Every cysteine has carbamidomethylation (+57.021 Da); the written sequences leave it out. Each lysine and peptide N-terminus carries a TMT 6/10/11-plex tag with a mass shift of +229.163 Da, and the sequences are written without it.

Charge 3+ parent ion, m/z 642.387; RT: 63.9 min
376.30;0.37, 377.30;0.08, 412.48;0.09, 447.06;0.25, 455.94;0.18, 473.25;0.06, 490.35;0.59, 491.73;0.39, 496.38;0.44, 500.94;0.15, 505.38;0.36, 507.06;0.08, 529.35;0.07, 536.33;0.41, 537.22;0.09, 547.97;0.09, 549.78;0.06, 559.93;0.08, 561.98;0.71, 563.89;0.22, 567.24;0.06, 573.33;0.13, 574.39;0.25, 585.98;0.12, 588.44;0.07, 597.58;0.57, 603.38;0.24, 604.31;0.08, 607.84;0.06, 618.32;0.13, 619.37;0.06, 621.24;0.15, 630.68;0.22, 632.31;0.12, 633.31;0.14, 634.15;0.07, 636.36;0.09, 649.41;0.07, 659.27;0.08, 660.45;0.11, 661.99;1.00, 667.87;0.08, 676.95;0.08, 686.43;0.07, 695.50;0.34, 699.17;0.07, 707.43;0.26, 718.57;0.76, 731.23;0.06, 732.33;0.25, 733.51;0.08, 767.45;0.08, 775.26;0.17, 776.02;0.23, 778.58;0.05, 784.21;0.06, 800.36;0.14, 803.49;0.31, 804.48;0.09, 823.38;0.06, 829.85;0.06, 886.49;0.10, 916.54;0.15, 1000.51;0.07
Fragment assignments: 376.30: y1, 490.35: y2, 603.38: y3, 803.49: y5, 916.54: y6, 676.95: y10++, 573.33: b3, 686.43: b4, 823.38: b5, 412.48: b5++, 455.94: b6++, 505.38: b7++, 561.98: b8++, 597.58: b9++, 661.99: b10++, 718.57: b11++, 473.25: y2-NH3, 667.87: y10-H2O++, 496.38: b7-H2O++, 588.44: b9-H2O++, 732.33: y4 or y11-H2O++, 636.36: precursor-H2O+++, 377.30: y1 isotope, 604.31: y3 isotope, 804.48: y5 isotope
Likeliest peptide: ITELHSVIAELNK 99%
PTMs: only the fixed ones
Monoisotopic mass: 1924.1399 Da
Bond coverage: 10 of 12
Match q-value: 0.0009
From protein: Colorectal mutant cancer protein (MCC, P23508)
Taxon: Homo sapiens
Measured neutral mass: 1924.139 Da
Stretches of unproven order: I1-E3

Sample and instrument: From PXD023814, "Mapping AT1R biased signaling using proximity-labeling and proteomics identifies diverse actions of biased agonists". The sample under study is from Homo sapiens. Sample conditions: material: cells (streptavidin-enriched proximity-labeled proteins); genotype: doxycycline-inducible AT1R-APEX overexpression; extract: biotin-streptavidin enrichment; method: TMT multiplexed labeling, Orbitrap. The digest was prepared with trypsin. For these spectra the fragmentation method was CID. Fragment tolerance: 0.5 m/z.